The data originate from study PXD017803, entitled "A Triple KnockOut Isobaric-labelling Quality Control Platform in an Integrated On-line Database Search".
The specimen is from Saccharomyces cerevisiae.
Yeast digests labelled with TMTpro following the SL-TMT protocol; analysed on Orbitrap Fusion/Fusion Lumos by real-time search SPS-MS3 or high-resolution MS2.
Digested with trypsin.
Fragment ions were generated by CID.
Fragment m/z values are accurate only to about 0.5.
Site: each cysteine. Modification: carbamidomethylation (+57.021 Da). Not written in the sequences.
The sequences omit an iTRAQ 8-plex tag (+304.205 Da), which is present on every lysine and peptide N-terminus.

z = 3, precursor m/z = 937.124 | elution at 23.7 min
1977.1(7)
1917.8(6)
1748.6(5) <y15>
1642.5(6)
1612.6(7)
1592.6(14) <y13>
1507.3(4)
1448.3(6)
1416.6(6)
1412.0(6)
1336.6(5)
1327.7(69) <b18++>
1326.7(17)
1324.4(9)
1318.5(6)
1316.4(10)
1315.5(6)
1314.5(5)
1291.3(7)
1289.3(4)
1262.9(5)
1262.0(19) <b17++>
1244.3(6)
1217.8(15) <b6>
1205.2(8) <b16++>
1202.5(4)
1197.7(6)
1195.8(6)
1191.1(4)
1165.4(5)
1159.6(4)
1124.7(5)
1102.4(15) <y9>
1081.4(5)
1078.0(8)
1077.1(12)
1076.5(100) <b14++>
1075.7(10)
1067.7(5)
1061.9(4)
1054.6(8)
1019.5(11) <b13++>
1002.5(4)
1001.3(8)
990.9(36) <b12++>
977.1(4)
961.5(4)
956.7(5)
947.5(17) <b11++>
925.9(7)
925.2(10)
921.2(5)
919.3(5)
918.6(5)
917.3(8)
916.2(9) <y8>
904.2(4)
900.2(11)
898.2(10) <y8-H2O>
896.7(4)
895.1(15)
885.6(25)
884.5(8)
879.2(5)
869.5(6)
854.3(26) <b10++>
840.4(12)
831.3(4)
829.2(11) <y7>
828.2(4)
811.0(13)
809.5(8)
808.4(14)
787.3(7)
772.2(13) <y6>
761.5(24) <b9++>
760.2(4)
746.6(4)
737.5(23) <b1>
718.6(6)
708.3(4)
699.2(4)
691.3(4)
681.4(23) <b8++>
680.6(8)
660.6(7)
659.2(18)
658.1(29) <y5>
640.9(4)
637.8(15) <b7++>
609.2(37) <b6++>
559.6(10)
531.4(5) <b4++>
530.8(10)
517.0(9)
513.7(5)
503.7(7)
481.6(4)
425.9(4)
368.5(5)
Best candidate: KPQVGVGSCWWSGNPCNMH (confidence 99%)
Modifications: only the fixed ones
Monoisotopic mass: 2808.3508 Da
Cleavages seen: 14 of 18
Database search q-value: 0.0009
Protein: Dihydroxy-acid dehydratase, mitochondrial (ILV3, P39522)
Species: Saccharomyces cerevisiae
Neutral mass: 2808.350 Da
Specificity: one end was not made by the enzyme
Residues whose order the peaks leave open: P2-V4, G5-V6, P15-C16